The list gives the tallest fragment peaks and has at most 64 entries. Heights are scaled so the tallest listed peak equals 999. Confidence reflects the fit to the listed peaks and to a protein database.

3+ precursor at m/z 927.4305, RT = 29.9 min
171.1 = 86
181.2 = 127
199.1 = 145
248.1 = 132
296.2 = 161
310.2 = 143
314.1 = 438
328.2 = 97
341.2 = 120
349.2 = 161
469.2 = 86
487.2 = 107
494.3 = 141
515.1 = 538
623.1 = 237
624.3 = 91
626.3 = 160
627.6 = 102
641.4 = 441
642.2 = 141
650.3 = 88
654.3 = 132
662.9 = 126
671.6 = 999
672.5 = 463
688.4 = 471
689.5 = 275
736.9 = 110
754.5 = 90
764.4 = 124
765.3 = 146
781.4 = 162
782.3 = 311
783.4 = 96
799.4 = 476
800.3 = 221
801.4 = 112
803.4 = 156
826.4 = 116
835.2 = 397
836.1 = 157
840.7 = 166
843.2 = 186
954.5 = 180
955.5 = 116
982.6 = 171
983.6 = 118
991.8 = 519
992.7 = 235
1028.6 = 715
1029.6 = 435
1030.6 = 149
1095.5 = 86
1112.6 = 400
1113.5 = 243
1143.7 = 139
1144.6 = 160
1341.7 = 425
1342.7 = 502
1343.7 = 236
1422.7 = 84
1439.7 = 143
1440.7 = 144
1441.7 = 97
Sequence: LDGSNPTNPTDPTEPTDPQDPIETTK (0.90)
Modifications: none | Calculated monoisotopic mass: 2779.2672 Da | Intensity explained: 55% | Backbone bonds with an ion: 11 of 25 | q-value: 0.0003 | Taxon: Ruminiclostridium cellulolyticum | Precursor neutral mass: 2779.270 Da
Fragment annotation:
171.1 = 86 = unknown
181.2 = 127 = unknown
199.1 = 145 = unknown
248.1 = 132 = y2
296.2 = 161 = unknown
310.2 = 143 = unknown
314.1 = 438 = unknown
328.2 = 97 = unknown
341.2 = 120 = unknown
349.2 = 161 = y3
469.2 = 86 = b5-H2O
487.2 = 107 = b5
494.3 = 141 = unknown
515.1 = 538 = y9++
623.1 = 237 = y11++
624.3 = 91 = unknown
626.3 = 160 = unknown
627.6 = 102 = unknown
641.4 = 441 = unknown
642.2 = 141 = unknown
650.3 = 88 = unknown
654.3 = 132 = unknown
662.9 = 126 = unknown
671.6 = 999 = y12++
672.5 = 463 = unknown
688.4 = 471 = y6
689.5 = 275 = y6 isotope
736.9 = 110 = unknown
754.5 = 90 = unknown
764.4 = 124 = unknown
765.3 = 146 = unknown
781.4 = 162 = b8-H2O
782.3 = 311 = unknown
783.4 = 96 = unknown
799.4 = 476 = b8
800.3 = 221 = b8 isotope
801.4 = 112 = unknown
803.4 = 156 = y7
826.4 = 116 = unknown
835.2 = 397 = y15++
836.1 = 157 = unknown
840.7 = 166 = unknown
843.2 = 186 = unknown
954.5 = 180 = unknown
955.5 = 116 = unknown
982.6 = 171 = y18-H2O++
983.6 = 118 = unknown
991.8 = 519 = y18++
992.7 = 235 = unknown
1028.6 = 715 = y9
1029.6 = 435 = y9 isotope
1030.6 = 149 = unknown
1095.5 = 86 = b21++ or b11-NH3
1112.6 = 400 = b11
1113.5 = 243 = b11 isotope
1143.7 = 139 = y10
1144.6 = 160 = unknown
1341.7 = 425 = y12
1342.7 = 502 = unknown
1343.7 = 236 = unknown
1422.7 = 84 = b14-NH3
1439.7 = 143 = b14
1440.7 = 144 = b14 isotope
1441.7 = 97 = unknown

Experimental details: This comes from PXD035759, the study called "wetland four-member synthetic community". The sample: organism: Ruminiclostridium cellulolyticum + Desulfovibrio vulgaris + Methanospirillum hungatei + Methanosaeta concilii; strain: H10 + Hildenborough + JF-1 + GP6; material: cells (quad-culture cell pellet); medium: modified VM medium with 10 g/L cellulose. Enzyme: trypsin. Acquisition: HCD on LTQ Orbitrap Elite. Fragments were measured at unit resolution, so match them within 0.5 m/z.